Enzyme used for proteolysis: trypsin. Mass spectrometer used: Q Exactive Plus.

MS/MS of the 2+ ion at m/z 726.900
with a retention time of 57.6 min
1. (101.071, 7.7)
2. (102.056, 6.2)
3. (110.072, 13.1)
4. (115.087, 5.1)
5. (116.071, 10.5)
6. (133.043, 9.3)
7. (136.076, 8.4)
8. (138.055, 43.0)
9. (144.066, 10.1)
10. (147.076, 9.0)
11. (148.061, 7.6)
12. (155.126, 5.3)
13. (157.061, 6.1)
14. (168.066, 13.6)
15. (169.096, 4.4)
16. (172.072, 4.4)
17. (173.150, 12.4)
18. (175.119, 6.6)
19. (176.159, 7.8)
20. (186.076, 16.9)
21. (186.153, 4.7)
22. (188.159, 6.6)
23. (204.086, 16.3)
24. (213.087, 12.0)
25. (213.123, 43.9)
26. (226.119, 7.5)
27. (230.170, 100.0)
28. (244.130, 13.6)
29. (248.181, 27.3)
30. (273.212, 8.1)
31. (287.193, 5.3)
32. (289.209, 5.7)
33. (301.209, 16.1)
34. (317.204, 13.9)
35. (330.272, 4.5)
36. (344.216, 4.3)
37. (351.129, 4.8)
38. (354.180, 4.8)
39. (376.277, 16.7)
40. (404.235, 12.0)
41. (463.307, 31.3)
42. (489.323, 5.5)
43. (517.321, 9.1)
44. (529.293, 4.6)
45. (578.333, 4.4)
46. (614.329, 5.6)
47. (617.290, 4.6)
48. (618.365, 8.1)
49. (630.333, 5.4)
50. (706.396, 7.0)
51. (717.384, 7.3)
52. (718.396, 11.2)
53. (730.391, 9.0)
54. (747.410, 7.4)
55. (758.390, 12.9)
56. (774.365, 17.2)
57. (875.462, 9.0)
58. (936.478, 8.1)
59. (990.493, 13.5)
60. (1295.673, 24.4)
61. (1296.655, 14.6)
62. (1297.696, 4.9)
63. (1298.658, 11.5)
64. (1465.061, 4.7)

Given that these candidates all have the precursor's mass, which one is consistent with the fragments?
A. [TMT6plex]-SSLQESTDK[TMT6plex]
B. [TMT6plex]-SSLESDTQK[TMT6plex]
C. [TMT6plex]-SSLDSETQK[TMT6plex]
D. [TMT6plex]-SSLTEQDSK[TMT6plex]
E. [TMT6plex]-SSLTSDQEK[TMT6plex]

Pick D, [TMT6plex]-SSLTEQDSK[TMT6plex].

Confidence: high, 99%
What each peak is: 101.071 [Imm-Q], 102.056 [Imm-E], 230.170 [tag ion], 289.209 [a1], 317.204 [b1], 376.277 [y1], 404.235 [b2], 463.307 [y2], 489.323 [a3], 517.321 [b3], 578.333 [y3], 618.365 [b4], 706.396 [y4], 718.396 [precursor-NH3++], 747.410 [b5], 875.462 [b6], 936.478 [y6], 990.493 [b7]